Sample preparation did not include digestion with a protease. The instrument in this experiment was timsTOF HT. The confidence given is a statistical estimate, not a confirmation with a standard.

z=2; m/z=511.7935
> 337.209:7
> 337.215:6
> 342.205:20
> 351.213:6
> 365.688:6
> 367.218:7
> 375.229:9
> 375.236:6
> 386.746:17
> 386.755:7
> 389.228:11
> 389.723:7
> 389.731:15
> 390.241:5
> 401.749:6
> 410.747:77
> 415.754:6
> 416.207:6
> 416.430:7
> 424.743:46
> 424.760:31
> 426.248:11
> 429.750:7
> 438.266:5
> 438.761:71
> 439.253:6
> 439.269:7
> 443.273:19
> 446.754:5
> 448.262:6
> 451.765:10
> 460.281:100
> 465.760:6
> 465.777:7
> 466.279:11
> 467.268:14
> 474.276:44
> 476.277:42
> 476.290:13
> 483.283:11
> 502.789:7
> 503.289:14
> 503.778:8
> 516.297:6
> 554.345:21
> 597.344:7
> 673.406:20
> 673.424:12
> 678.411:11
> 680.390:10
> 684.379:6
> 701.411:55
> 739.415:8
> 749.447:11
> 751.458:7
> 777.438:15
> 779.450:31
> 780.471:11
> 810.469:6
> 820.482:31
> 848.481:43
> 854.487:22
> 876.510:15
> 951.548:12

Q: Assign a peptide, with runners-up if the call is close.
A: APTRKFFVG
Estimated probability: 99%

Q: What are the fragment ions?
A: 342.205 (b_6-H2O^2) | 351.213 (b_6^2) | 424.743 (b_7^2) | 426.248 (b_4) | 465.760 (b_8-NH3^2) | 467.268 (y_8-H2O^2) | 474.276 (b_8^2) | 476.277 (y_8^2) | 502.789 (precursor-H2O^2) | 503.289 (precursor-NH3^2) | 554.345 (b_5) | 597.344 (y_5) | 684.379 (b_6-NH3) | 701.411 (b_6) | 820.482 (a_7) | 848.481 (b_7) | 854.487 (y_7) | 951.548 (y_8)

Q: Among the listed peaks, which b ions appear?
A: b4, b5, b6, b7 and b8.

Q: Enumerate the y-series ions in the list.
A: y5, y7 and y8.

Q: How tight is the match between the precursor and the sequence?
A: Error +1.5 ppm vs. calculated m/z 511.7927.